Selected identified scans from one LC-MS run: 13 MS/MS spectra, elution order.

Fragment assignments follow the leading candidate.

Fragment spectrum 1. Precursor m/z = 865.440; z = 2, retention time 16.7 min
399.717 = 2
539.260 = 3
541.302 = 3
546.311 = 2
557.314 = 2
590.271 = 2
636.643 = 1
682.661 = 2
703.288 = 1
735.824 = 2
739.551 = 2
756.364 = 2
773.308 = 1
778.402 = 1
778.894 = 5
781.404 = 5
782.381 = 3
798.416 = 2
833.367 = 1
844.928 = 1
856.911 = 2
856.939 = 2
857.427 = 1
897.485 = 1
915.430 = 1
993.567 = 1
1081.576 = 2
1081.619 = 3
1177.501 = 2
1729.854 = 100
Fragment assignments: 541.302 y10++, 557.314 y4, 778.402 y16++, 781.404 y7-NH3, 798.416 y7, 833.367 b10, 856.911 p-NH3++, 897.485 y8, 993.567 y9-NH3, 1081.619 y10
Plausible peptides:
1. SSGASSGDALVPSGPERR	0.90
Bonds covered: 5 of 17
Source protein: Lon protease homolog (CHLRE_06g281350v5, A0A2K3DPT0)
Taxon: Chlamydomonas reinhardtii
Measured neutral mass: 1728.865 Da
Order taken from the database: G3-D8, A9-L10, P12-G14, P15-R18

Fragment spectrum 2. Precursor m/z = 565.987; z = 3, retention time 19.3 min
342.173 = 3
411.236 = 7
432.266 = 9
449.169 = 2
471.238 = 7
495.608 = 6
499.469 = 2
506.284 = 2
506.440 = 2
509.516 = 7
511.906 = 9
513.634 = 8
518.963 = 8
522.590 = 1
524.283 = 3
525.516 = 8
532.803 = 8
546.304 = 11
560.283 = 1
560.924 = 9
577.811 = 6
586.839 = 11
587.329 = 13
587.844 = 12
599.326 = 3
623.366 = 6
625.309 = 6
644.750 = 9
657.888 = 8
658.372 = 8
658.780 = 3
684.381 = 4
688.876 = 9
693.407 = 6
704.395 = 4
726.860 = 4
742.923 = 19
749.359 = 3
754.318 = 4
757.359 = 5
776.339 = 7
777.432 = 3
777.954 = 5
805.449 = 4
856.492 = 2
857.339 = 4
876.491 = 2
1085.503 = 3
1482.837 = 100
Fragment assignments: 506.284 b7-H2O, 524.283 b7, 586.839 y11++, 587.844 b14-H2O++, 657.888 y13++, 684.381 y14-H2O++, 693.407 y14++, 704.395 y6, 777.432 y16++, 805.449 y7, 876.491 y8, 1482.837 y15
Plausible peptides:
1. AAAPAAAPAKATTVSELR	0.90
Bonds covered: 8 of 17
Source protein: Dihydrolipoamide acetyltransferase component of pyruvate dehydrogenase complex (CHLRE_03g158900v5, A0A2K3DW88)
Taxon: Chlamydomonas reinhardtii
Measured neutral mass: 1694.939 Da
Order taken from the database: P8-K10, T13-R18

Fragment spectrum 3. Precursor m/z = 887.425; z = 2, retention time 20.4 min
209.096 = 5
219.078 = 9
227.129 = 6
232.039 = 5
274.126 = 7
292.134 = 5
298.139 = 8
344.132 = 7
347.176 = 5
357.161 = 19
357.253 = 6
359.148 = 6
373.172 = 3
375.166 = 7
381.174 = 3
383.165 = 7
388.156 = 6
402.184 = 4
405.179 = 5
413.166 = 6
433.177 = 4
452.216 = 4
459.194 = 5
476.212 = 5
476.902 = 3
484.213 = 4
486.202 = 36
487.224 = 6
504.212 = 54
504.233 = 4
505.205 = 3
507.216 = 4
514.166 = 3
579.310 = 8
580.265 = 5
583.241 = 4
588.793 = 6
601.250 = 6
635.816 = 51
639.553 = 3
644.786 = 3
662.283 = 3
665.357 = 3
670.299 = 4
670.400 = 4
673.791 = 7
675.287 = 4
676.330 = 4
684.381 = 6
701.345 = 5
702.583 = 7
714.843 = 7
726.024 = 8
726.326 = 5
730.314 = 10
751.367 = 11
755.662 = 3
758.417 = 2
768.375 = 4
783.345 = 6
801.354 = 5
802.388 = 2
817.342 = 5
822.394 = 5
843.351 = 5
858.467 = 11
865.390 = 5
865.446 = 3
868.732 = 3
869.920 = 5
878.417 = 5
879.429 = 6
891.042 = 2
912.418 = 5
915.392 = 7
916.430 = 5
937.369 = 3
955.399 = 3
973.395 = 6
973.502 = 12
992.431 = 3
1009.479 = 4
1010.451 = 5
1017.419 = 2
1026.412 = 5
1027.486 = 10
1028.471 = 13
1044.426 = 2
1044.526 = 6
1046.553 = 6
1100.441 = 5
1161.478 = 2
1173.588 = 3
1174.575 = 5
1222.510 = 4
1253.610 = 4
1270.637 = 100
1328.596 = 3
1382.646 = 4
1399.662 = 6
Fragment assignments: 274.126 b3, 298.139 PEA internal, 347.176 a4, 357.161 b4-H2O, 357.253 y3, 373.172 AATE internal, 375.166 b4, 413.166 PEAD internal, 486.202 b5-H2O, 504.212 b5, 601.250 PEADTS internal, 635.816 y13++, 670.400 y7, 730.314 b7, 783.345 b8-H2O, 801.354 b8, 858.467 y9, 878.417 p-H2O++, 973.502 y10, 1017.419 b10, 1027.486 y11-NH3, 1044.526 y11, 1161.478 b12, 1173.588 y12, 1253.610 y13-NH3, 1270.637 y13, 1382.646 y14-NH3, 1399.662 y14
Plausible peptides:
1. MAATEPEADTSGNAALPK	0.99
Bonds covered: 11 of 17
Source protein: Uncharacterized protein (CHLRE_05g237600v5, A0A2K3DSX4)
Taxon: Chlamydomonas reinhardtii
Measured neutral mass: 1772.835 Da
Order taken from the database: M1-A3, N13-A15, L16-K18

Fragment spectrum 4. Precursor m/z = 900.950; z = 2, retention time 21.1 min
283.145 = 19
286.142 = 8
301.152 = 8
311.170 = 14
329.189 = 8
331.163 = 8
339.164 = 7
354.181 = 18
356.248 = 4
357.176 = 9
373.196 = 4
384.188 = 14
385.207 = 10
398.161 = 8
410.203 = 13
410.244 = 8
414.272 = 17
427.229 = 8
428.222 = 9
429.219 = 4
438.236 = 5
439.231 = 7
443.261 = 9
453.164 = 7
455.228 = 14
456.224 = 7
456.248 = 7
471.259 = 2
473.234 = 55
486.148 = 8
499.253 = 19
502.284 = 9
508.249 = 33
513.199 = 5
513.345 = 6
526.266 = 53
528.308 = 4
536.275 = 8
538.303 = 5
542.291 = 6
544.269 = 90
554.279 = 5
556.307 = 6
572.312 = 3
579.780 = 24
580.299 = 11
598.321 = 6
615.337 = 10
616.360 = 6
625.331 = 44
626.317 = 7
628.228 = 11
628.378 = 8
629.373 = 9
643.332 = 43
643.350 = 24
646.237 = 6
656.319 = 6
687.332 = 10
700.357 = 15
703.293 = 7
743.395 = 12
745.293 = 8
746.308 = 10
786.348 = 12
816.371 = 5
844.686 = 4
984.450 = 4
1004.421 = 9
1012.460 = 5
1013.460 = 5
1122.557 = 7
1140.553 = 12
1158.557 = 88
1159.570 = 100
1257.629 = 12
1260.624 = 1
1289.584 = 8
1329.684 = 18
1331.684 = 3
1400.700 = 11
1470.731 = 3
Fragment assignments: 301.152 SAAA internal, 331.163 b4, 384.188 b5-H2O, 414.272 y4, 455.228 b6-H2O, 473.234 b6, 513.345 y5, 526.266 b7-H2O, 544.269 b7, 579.780 y12++, 625.331 b8-H2O, 628.378 y6, 643.332 b8, 656.319 y14-NH3++, 700.357 y15++, 743.395 y7, 1140.553 y12-H2O, 1158.557 y12, 1159.570 y12 M+1, 1257.629 y13, 1470.731 y16
Plausible peptides:
1. ATSAAAAVPSGSSDDVPVAK	0.90
Bonds covered: 9 of 19
Source protein: Uncharacterized protein (CHLRE_12g515700v5, A0A2K3D3S9)
Taxon: Chlamydomonas reinhardtii
Measured neutral mass: 1799.885 Da
Order taken from the database: A1-A4, P9-S13, P17-K20

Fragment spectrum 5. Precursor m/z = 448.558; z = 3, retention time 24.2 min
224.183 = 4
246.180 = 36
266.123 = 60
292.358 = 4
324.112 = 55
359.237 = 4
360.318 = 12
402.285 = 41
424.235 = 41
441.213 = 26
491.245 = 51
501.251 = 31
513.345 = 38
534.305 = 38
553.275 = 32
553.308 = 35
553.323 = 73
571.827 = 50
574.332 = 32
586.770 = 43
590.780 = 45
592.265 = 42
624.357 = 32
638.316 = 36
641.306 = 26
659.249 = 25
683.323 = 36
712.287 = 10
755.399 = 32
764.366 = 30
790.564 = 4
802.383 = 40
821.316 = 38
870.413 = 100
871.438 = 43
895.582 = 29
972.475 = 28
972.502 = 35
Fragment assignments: 359.237 y3, 553.323 y5, 624.357 y6, 755.399 y7, 870.413 y8
Plausible peptides:
1. FQPTDMAGHALR	0.90
Bonds covered: 5 of 11
Source protein: NADPH:adrenodoxin oxidoreductase, mitochondrial (CHLRE_13g562550v5, A0A2K3CZ17)
Taxon: Chlamydomonas reinhardtii
Measured neutral mass: 1342.652 Da
Order taken from the database: F1-T4, G8-H9, A10-R12

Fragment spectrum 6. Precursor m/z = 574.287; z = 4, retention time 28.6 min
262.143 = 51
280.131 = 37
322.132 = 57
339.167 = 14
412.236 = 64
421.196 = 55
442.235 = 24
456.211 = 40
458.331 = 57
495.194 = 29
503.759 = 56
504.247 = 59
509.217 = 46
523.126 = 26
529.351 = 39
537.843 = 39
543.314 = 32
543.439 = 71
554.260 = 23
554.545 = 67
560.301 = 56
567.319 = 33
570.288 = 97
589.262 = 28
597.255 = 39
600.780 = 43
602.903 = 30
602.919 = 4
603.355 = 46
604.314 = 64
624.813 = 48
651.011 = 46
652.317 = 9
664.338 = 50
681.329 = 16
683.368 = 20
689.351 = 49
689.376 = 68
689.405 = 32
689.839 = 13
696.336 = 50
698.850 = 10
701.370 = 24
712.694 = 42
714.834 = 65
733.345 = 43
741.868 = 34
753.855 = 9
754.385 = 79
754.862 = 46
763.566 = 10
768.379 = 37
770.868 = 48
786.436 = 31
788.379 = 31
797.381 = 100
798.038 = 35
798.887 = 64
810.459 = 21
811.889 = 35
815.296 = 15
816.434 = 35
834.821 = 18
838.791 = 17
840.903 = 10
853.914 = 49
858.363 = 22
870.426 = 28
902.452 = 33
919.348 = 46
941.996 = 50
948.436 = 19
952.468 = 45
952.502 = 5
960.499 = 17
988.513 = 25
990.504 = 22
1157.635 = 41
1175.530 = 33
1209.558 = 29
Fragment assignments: 503.759 y8++, 560.301 y9++, 570.288 b6-H2O, 624.813 y10++, 683.368 b7-H2O, 689.351 y11++, 701.370 b7, 712.694 y18+++, 753.855 y12++, 788.379 y13-H2O++, 797.381 y13++, 853.914 y14++, 952.468 y16-H2O++, 988.513 y8-H2O, 1175.530 b11
Plausible peptides:
1. SATLTNLSEEELLNQEHHTK	0.90
Bonds covered: 8 of 19
Source protein: Light-independent protochlorophyllide reductase subunit B (chlB, P36437)
Taxon: Chlamydomonas reinhardtii
Measured neutral mass: 2293.119 Da
Order taken from the database: S1-A2, T3-N6, L13-K20

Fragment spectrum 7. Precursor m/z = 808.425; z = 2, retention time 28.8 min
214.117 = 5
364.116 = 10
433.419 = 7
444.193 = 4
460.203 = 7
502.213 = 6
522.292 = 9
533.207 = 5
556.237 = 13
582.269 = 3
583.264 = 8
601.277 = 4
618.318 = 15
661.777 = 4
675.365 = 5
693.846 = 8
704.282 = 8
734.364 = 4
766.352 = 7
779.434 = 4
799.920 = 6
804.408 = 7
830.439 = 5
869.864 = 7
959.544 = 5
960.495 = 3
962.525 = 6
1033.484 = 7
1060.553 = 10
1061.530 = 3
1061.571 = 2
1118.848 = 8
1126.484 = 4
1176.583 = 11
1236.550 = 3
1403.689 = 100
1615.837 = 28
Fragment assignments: 444.193 PMNT internal, 675.365 y7, 804.408 y8, 960.495 y10, 1403.689 y14, 1615.837 p
Plausible peptides:
1. VLPMNTGVEGGETAIK	0.90
Bonds covered: 4 of 15
Source protein: Ornithine aminotransferase (CHLRE_11g474800v5, A8JFR4)
Taxon: Chlamydomonas reinhardtii
Measured neutral mass: 1614.835 Da
Order taken from the database: V1-L2, P3-T6, G7-V8, G10-K16

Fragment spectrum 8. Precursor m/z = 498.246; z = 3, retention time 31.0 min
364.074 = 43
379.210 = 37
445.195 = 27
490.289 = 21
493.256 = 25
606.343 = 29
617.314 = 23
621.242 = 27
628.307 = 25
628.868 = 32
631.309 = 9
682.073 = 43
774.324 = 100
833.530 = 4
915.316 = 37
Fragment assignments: 379.210 y3, 493.256 y4, 606.343 y5, 631.309 b10++, 774.324 b6
Plausible peptides:
1. EVC[Carbamidomethyl]RNDILNFGR	0.90
Bonds covered: 5 of 11
Source protein: Uncharacterized protein (CHLRE_09g390604v5, A0A2K3DDJ6)
Taxon: Chlamydomonas reinhardtii
Measured neutral mass: 1491.716 Da
Order taken from the database: E1-D6, G11-R12

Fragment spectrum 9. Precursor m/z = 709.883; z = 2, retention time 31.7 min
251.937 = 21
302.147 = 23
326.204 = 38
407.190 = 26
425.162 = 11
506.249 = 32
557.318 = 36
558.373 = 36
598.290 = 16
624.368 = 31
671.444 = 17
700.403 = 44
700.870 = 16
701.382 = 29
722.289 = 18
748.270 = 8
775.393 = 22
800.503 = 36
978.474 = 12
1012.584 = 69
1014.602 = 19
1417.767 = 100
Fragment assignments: 407.190 b4, 557.318 y10++, 558.373 y5, 671.444 y6, 700.870 p-H2O++, 701.382 p-NH3++, 800.503 y7, 1012.584 y9
Plausible peptides:
1. SAFTPDELAALKR	0.90
Bonds covered: 5 of 12
Source protein: AAA+ ATPase domain-containing protein (CHLRE_17g726150v5, A0A2K3CQN4)
Taxon: Chlamydomonas reinhardtii
Measured neutral mass: 1417.751 Da
Order taken from the database: S1-F3, P5-D6, A9-R13

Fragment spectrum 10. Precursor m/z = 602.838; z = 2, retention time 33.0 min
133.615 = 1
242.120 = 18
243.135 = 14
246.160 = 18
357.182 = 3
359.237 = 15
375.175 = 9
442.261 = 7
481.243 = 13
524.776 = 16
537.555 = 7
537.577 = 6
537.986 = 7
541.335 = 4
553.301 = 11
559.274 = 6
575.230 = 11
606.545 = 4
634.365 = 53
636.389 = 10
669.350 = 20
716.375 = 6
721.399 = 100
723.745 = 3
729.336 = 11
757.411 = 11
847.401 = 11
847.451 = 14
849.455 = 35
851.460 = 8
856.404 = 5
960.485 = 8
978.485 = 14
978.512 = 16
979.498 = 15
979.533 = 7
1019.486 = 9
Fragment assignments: 243.135 LE internal, 246.160 y2, 359.237 y3, 481.243 y9-NH3++, 553.301 b5-H2O, 634.365 y6, 721.399 y7, 849.455 y8, 960.485 y9-H2O, 978.512 y9
Plausible peptides:
1. LLEQSGFALAR	0.99
Bonds covered: 6 of 10
Source protein: protein-L-isoaspartate(D-aspartate) O-methyltransferase (CHLRE_03g162100v5, A0A2K3DWG6)
Taxon: Chlamydomonas reinhardtii
Measured neutral mass: 1203.661 Da
Order taken from the database: G6-A8, A10-R11

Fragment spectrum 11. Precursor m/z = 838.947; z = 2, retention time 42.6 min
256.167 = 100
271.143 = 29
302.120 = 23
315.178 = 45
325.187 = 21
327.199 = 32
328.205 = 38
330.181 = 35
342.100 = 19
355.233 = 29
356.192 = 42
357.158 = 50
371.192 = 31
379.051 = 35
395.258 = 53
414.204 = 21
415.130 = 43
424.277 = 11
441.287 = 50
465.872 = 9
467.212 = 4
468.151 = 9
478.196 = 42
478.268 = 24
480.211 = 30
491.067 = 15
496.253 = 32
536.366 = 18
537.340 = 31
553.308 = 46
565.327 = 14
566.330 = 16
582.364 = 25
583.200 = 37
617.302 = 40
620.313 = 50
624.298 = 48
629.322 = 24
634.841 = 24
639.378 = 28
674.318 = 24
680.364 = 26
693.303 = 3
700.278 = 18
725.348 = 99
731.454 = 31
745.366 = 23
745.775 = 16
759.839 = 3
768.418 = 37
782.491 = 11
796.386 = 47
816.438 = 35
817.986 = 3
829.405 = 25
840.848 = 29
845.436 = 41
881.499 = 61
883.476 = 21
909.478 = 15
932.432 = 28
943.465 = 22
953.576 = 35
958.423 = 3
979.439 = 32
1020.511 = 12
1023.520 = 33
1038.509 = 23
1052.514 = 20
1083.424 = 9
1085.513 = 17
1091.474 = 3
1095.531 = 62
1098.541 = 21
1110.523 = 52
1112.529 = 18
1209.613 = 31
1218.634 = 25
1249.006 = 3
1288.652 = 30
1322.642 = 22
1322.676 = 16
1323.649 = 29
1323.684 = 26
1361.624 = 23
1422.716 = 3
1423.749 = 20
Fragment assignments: 256.167 b3, 355.233 b4, 371.192 GELA internal, 478.196 YDQA internal, 565.327 b6-NH3, 582.364 b6, 624.298 y5, 639.378 b7, 725.348 y6, 768.418 b8, 796.386 y7, 881.499 b9, 909.478 y8, 1020.511 y9-H2O, 1038.509 y9, 1095.531 y10, 1322.642 y12, 1323.649 y12 M+1
Plausible peptides:
1. AALVNLGELATYDQAK	0.99
Bonds covered: 8 of 15
Source protein: Uncoupling protein (CHLRE_04g218650v5, A0A2K3DU21)
Taxon: Chlamydomonas reinhardtii
Measured neutral mass: 1675.879 Da
Order taken from the database: A1-L3, N5-L6, Y12-K16

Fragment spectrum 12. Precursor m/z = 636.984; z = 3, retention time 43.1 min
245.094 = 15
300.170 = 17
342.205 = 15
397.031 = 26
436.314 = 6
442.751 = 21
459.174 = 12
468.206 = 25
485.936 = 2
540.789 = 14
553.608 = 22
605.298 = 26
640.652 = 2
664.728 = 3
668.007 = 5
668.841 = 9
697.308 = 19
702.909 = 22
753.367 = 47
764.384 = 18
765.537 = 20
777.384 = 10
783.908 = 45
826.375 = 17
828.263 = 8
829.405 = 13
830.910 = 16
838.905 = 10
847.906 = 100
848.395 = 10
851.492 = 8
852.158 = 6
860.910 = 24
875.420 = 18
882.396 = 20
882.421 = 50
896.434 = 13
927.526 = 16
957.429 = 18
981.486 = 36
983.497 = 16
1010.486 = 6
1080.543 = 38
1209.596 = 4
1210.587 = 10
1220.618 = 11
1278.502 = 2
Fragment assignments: 342.205 LEV internal, 540.789 y9++, 605.298 y10++, 753.367 y6, 829.405 b7, 838.905 y14-H2O++, 847.906 y14++, 882.421 y7, 981.486 y8, 1010.486 b9-NH3, 1080.543 y9, 1209.596 y10
Plausible peptides:
1. TLENELEVVEGMKFDR	0.90
Bonds covered: 6 of 15
Source protein: Mitochondrial chaperonin 60 (cpn60C, I2FKQ9)
Taxon: Chlamydomonas reinhardtii
Measured neutral mass: 1907.930 Da
Order taken from the database: T1-L2, E3-L6, G11-R16

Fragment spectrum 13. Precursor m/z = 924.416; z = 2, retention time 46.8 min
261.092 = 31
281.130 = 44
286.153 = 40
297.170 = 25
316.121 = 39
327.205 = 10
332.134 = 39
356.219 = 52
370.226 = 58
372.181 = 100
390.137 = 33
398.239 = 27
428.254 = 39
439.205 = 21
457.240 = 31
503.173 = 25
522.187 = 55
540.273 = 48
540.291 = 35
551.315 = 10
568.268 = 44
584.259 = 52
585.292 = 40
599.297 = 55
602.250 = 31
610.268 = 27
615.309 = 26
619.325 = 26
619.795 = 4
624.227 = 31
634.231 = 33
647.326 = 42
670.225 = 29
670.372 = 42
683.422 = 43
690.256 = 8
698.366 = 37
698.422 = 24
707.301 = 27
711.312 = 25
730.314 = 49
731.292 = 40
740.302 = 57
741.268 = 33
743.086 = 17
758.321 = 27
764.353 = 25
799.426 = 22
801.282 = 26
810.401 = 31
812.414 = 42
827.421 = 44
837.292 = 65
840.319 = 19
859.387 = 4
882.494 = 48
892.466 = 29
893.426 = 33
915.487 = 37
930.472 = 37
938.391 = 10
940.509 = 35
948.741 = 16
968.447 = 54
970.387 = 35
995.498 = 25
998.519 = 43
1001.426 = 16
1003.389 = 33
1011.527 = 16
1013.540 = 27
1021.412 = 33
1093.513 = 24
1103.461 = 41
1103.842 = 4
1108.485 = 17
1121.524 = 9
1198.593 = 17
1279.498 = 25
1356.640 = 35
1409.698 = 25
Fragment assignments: 261.092 y2-H2O, 327.205 b3, 522.187 y5, 551.315 b5-H2O, 670.372 a6, 698.366 b6, 810.401 b7-NH3, 827.421 b7, 837.292 y8, 940.509 b8, 1003.389 y10-H2O, 1011.527 b9, 1021.412 y10, 1279.498 y12
Plausible peptides:
1. NVLELEELAGEEEGGEM	0.90
Bonds covered: 7 of 16
Source protein: Dynein regulatory complex subunit 3 (DRC3, A8IVX2)
Taxon: Chlamydomonas reinhardtii
Measured neutral mass: 1846.817 Da
Order taken from the database: N1-L3, E4-L5, G10-E12, E13-M17

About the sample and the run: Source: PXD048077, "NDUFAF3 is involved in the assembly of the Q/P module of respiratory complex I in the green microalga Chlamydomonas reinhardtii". Species: Chlamydomonas reinhardtii. The study asks how mitochondrial complex I, including the ferredoxin bridge and carbonic anhydrase domain, is assembled in Chlamydomonas reinhardtii, focusing on the assembly factor NDUFAF3. Mitochondria from a strain with C-terminally 3xFLAG-tagged NDUFAF3 were used for anti-FLAG immunoprecipitations, compared with wild-type mitochondria. Protein G immunoprecipitations with or without TYKY antibodies were also run, and interacting proteins were identified by mass spectrometry. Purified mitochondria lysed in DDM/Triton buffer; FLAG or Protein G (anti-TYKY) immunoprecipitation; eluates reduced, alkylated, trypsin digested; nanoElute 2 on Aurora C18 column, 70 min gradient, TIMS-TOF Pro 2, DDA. Sample details: material: purified mitochondria; extract: immunoprecipitation eluate. Digestion protease: trypsin. Measured on Q Exactive.